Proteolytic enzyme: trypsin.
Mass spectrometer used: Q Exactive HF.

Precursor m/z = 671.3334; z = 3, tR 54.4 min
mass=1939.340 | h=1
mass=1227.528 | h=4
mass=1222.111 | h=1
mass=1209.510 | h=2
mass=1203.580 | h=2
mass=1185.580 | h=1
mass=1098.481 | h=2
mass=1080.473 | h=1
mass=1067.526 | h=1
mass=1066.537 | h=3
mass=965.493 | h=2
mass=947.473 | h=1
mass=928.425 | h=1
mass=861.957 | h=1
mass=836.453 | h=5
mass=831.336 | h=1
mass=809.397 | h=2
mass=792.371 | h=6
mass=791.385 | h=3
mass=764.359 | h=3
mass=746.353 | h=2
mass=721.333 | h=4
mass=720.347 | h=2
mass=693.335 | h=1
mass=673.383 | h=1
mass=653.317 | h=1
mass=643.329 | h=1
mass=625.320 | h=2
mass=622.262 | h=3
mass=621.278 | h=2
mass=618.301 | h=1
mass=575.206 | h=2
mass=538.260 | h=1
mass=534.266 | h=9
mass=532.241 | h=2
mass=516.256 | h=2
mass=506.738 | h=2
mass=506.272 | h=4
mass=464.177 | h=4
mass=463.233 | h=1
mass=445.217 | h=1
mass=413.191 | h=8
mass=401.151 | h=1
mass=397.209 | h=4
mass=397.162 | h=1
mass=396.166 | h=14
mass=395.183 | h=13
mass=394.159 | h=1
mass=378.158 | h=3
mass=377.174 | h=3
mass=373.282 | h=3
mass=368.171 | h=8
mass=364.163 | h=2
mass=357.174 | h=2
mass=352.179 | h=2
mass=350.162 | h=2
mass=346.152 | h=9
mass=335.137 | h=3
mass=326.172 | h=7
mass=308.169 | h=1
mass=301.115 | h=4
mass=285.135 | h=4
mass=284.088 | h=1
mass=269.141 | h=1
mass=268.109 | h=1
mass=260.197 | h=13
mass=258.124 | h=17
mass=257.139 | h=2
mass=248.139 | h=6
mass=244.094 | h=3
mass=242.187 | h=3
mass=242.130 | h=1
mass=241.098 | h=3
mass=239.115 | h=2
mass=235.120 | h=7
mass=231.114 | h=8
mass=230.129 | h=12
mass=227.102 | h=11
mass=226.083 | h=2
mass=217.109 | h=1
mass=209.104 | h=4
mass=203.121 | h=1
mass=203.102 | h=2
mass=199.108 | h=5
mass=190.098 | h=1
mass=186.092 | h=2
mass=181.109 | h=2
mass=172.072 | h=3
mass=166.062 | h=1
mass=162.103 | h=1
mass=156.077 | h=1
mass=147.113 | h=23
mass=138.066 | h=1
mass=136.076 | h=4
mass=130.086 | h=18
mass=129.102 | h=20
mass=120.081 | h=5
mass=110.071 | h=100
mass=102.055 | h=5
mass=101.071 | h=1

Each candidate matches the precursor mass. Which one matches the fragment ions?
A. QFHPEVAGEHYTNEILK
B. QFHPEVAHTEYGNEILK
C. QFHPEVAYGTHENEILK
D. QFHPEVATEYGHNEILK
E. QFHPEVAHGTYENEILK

QFHPEVAHTEYGNEILK, option B.

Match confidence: confident
Ion assignments: 101.071 a_1, 102.055 imm(E), 110.071 imm(H), 120.081 imm(F), 129.102 y_1-H2O, 130.086 y_1-NH3, 136.076 imm(Y), 147.113 y_1, 172.072 internal GN, 181.109 internal AH-CO, 199.108 internal PE-CO, 209.104 internal AH, 226.083 internal NE-H2O, 227.102 internal PE, 235.120 internal HP, 239.115 internal HT, 242.187 y_2-H2O, 244.094 internal NE, 248.139 a_2, 257.139 internal FH-CO, 258.124 b_2-H2O, 260.197 y_2, 285.135 internal FH, 301.115 internal GNE, 308.169 internal VAH, 326.172 internal PEV, 335.137 internal YGN, 346.152 internal HPE-H2O, 357.174 internal NEI, 364.163 internal HPE, 373.282 y_3, 394.159 internal TEY, 395.183 b_3-H2O, 396.166 b_3-NH3, 397.209 internal PEVA, 413.191 b_3, 463.233 internal HPEV, 464.177 internal EYGN, 534.266 internal PEVAH, 621.278 b_5-H2O, 622.262 b_5-NH3, 673.383 y_6, 720.347 b_6-H2O, 721.333 b_6-NH3, 791.385 b_7-H2O, 792.371 b_7-NH3, 809.397 b_7, 836.453 y_7, 928.425 b_8-H2O, 947.473 y_8-H2O, 965.493 y_8, 1066.537 y_9, 1185.580 y_10-H2O, 1203.580 y_10